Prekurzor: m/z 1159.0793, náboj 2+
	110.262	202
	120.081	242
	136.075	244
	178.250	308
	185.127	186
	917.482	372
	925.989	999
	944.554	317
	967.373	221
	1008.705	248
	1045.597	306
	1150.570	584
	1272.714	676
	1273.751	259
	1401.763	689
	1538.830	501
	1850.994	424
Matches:
1. GFFDPNTHENLTYLQLLER[Label:13C(6)15N(4)] (confidence 90%)
Calculated mass: 2316.1414 Da | Error: +1.1 ppm | Share of listed intensity explained: 82% | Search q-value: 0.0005 | Residues the ladder does not order: G1-D4, P5-T7, N10-L11, Y13-E18
Peak identities: y1 185.127, y7 944.554, y8 1045.597, y10 1272.714, y11 1401.763, y12 1538.830, y15 1850.994, y15²⁺ 925.989, y15-NH3²⁺ 917.482, parent-NH3²⁺ 1150.570, immonium F 120.081, immonium Y 136.075

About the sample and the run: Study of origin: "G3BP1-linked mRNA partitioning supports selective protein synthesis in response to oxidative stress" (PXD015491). Sample organism: Homo sapiens. Experimental condition: strain: PC-3; material: cells; extract: streptavidin pull-down of APEX-biotinylated proteins; silac mix: light empty-vector APEX control and heavy APEX-G3BP1. Enzyme used for proteolysis: trypsin. Mass spectrometer Orbitrap Fusion Lumos, fragmentation HCD.